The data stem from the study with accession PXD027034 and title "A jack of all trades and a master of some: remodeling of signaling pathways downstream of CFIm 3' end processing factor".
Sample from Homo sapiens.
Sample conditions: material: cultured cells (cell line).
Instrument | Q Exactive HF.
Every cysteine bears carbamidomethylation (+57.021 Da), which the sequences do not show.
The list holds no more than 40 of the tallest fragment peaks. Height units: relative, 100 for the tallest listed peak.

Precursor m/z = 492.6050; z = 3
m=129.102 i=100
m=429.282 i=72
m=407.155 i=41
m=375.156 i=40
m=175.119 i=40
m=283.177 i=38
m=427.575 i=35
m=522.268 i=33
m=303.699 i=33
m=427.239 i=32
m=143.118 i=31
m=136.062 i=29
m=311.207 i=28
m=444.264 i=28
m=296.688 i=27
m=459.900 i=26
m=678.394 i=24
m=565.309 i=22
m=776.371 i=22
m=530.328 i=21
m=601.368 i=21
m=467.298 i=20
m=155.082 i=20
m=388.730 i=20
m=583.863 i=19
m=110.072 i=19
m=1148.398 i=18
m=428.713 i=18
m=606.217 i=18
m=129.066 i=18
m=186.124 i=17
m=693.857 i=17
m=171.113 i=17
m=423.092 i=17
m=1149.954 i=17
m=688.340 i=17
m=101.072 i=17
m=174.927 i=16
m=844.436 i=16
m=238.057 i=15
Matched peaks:
y4 429.282
y5 530.328
y6 601.368
y12++ 583.863
b2 129.066
b8 776.371
y1-H2O 129.102
b7-H3PO4 565.309
b8-H3PO4 678.394
a2 101.072
internal-PGK 283.177
internal-PGKAL 467.298
Candidate sequences:
  GAT(ph)PGKALVATPGKK | confident
Formula: C62H111N18O21P; Calculated monoisotopic mass: 1474.7909 Da; Precursor error: +1.6 ppm; Taxon: Homo sapiens; Stretches of unproven order: G1-A2, P4-L8, P12-K15